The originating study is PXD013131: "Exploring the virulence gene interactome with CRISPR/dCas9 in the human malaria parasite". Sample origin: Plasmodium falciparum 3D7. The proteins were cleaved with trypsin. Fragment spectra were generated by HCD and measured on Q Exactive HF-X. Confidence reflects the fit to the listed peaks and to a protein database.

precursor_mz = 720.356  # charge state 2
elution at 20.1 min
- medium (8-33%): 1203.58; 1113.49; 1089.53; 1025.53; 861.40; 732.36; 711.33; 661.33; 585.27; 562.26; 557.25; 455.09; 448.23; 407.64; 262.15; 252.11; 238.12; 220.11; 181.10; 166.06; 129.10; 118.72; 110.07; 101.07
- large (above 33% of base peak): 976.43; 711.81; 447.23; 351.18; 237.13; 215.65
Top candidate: VHNPM[Oxidation]INTNQQK (confidence 0.90)
Modifications: oxidation on M5 | Explained intensity: 36% | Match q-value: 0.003 | Protein: 40S ribosomal protein S17, putative (PF3D7_1242700, Q8I502) | Residues: 118-129 | Taxon: Plasmodium falciparum | Neutral mass: 1438.697 Da | Stretches of unproven order: V1-H2, M5-I6, N7-K12
Matched peaks:
Imm-Q 101.07
Imm-H 110.07
y(1)-H2O 129.10
b(2) 237.13
b(3) 351.18
b(4) 448.23
y(6) 732.36
y(9) 1089.53
y(10) 1203.58